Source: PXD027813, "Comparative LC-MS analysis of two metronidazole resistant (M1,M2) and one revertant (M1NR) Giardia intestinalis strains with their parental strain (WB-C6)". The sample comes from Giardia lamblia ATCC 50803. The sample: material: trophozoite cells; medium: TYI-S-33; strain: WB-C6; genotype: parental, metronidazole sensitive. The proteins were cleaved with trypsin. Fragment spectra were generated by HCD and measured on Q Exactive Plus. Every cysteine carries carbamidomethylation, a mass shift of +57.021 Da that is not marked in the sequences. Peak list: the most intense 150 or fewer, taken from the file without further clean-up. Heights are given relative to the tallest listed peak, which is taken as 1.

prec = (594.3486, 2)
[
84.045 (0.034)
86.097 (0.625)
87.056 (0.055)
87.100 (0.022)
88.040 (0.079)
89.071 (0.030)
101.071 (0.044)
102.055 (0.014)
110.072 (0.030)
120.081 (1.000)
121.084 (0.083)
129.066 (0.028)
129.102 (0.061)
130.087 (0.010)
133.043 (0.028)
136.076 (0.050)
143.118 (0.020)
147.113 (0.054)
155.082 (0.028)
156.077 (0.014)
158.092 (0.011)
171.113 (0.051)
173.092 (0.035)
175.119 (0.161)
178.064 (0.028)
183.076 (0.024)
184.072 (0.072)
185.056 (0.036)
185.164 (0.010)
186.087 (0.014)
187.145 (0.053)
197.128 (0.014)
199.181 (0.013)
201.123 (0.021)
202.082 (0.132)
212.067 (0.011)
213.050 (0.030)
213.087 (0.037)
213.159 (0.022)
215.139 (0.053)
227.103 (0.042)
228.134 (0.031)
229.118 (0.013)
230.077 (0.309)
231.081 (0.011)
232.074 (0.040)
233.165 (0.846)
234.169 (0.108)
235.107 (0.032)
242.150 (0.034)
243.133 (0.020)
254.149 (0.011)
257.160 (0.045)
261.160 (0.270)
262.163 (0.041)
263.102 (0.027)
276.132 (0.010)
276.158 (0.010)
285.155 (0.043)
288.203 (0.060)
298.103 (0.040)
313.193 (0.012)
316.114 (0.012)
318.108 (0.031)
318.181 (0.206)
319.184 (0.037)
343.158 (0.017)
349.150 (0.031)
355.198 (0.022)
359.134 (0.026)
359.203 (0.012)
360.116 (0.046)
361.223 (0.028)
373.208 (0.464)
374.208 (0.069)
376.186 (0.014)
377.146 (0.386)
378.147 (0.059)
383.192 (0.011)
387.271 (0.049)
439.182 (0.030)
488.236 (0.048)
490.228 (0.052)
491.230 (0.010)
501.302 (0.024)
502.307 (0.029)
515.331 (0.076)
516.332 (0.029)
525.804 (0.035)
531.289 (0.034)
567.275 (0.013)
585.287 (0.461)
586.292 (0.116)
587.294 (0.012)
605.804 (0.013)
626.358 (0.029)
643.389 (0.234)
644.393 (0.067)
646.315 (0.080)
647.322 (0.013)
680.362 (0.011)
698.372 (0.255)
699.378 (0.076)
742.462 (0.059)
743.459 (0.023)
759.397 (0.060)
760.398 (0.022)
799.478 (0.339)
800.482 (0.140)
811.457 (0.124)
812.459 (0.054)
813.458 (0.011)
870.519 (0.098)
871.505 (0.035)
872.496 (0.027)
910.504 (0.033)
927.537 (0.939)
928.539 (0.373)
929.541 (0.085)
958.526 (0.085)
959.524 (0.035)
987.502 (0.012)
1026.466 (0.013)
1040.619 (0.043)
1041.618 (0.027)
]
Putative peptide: FLGAGVQQVLR
Estimated confidence: very high
Modified residues: none; Chemical formula: C54H90N16O14; Theoretical neutral mass: 1186.6822 Da; Mass error: +0.3 ppm; Share of listed intensity explained: 58%; Bond coverage: 10 of 10; From protein: Pyrophosphate--fructose 6-phosphate 1-phosphotransferase (GL50803_14993, E2RU81); Protein's organism: Giardia intestinalis; Precursor neutral mass: 1186.683 Da
Ion assignments: imm F 120.081, y9 927.537, a2 233.165, imm L/I 86.097, y9 isotope 928.539, y7 799.478, b2 261.160, y5 643.389, b3 318.181, y1 175.119, y7 isotope 800.482, a2 isotope 234.169, y8 870.519, y9 2nd isotope 929.541, imm F isotope 121.084, y4 515.331, y5 isotope 644.393, y2 288.203, y6 742.462, internal-LG 171.113, y3 387.271, imm Q 101.071, y10 1040.619, internal-GVQ 285.155, b2 isotope 262.163, b3 isotope 319.184, internal-LGA 242.150, imm Q-NH3 84.045, y9-NH3 910.504, internal-VQ 228.134, y5-NH3 626.358, y4 isotope 516.332, internal-GA 129.066, y10 isotope 1041.618, y6 isotope 743.459, internal-VL 213.159, imm L/I isotope 87.100, internal-LG-CO 143.118, internal-GAG 186.087, y1-NH3 158.092, internal-VL-CO 185.164
Likely co-fragmented peptide: NDFIIPDPEK (2+, m/z 594.30): y1 147.113, b2 230.077, y3 373.208, b3 377.146, y4 488.236, b4 490.228, y5 585.287, y6 698.372, y7 811.457, y8 958.526